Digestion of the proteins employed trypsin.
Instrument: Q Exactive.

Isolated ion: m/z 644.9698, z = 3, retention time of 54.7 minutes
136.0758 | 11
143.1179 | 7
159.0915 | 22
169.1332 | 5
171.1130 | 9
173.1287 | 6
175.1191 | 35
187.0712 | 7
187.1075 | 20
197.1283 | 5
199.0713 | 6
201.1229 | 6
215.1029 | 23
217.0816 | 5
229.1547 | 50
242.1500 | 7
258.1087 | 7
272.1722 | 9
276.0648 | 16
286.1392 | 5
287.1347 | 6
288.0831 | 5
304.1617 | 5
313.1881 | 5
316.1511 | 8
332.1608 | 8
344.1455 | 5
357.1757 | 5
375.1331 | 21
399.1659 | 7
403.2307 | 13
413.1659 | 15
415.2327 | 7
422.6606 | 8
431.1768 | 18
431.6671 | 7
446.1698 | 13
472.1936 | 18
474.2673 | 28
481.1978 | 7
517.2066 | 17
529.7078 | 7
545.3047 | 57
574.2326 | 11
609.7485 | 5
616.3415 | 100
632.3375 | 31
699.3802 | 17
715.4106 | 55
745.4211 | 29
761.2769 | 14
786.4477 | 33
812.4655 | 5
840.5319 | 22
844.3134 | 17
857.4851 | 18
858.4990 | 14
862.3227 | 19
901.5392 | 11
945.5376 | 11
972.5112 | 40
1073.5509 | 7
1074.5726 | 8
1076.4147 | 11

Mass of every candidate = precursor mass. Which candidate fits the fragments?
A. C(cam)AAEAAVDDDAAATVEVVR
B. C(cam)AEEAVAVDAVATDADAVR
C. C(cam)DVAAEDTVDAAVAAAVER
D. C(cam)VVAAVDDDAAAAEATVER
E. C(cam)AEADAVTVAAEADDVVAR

C, which is C(cam)DVAAEDTVDAAVAAAVER. The number of matched b and y ions is 2 for A, 1 for B, 17 for C, 3 for D and 1 for E.

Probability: 0.99
Interpreted peaks:
- 175.12: y1 +R
- 304.16: y2 +E
- 403.23: y3 +V
- 474.27: y4 +A
- 545.30: y5 +A
- 616.34: y6 +A
- 715.41: y7 +V
- 786.45: y8 +A
- 857.49: y9 +A
- 972.51: y10 +D
- 276.06: b2 +C(cam)D
- 375.13: b3 +V
- 446.17: b4 +A
- 517.21: b5 +A
- 761.28: b7 +ED
- 862.32: b8 +T
- 1076.41: b10 +VD
- 287.13: y2-NH3
- 844.31: b8-H2O
- 143.12: int. VA-CO
- 171.11: int. VA
- 173.13: int. TV-CO
- 187.07: int. DA
- 187.11: int. DV-CO
- 199.07: int. DT-H2O
- 201.12: int. TV
- 215.10: int. DV
- 217.08: int. DT
- 242.15: int. VAA
- 258.11: int. DAA
- 286.14: int. DVA
- 313.19: int. AAVA
- 316.15: int. DTV
- 357.18: int. DVAA
- 431.18: int. DTVD